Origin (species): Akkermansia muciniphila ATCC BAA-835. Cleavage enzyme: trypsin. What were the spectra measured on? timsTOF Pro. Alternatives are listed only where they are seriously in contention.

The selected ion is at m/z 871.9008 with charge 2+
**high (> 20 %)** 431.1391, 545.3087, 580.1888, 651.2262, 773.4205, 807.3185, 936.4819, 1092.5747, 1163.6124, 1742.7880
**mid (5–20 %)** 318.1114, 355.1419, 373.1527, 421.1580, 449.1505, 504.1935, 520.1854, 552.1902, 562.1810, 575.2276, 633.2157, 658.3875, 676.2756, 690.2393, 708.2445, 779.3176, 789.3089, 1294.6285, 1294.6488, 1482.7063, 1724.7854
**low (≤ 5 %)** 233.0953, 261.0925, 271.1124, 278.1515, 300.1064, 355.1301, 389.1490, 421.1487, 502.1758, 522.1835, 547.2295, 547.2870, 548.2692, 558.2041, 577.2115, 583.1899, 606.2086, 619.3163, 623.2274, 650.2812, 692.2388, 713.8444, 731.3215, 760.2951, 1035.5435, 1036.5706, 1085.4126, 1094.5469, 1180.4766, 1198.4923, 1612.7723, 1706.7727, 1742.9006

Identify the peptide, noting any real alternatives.
1. EMGMMAGVYDIPGIMK - very strong

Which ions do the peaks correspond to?
1742.7880 -> p | 545.3087 -> y5 | 936.4819 -> y8 | 1092.5747 -> y10 | 651.2262 -> b6 | 1163.6124 -> y11 | 580.1888 -> b5 | 431.1391 -> b4-H2O | 773.4205 -> y7 | 807.3185 -> b8 | 562.1810 -> b5-H2O | 449.1505 -> b4 | 633.2157 -> b6-H2O | 1294.6488 -> y12 | 789.3089 -> b8-H2O | 318.1114 -> b3 | 658.3875 -> y6 | 690.2393 -> b7-H2O | 708.2445 -> b7 | 421.1580 -> a4 | 1482.7063 -> y14 | 779.3176 -> a8 | 1085.4126 -> b10 | 1198.4923 -> b11 | 278.1515 -> y2 | 1180.4766 -> b11-H2O | 261.0925 -> b2 | 1035.5435 -> y9 | 233.0953 -> a2

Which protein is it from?
Uncharacterized protein (Amuc_0513, B2UNY1), residues 72 to 87.

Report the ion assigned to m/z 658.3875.
m/z 658.3875 corresponds to y6, i.e. the last 6 residues (IPGIMK), charge 1+.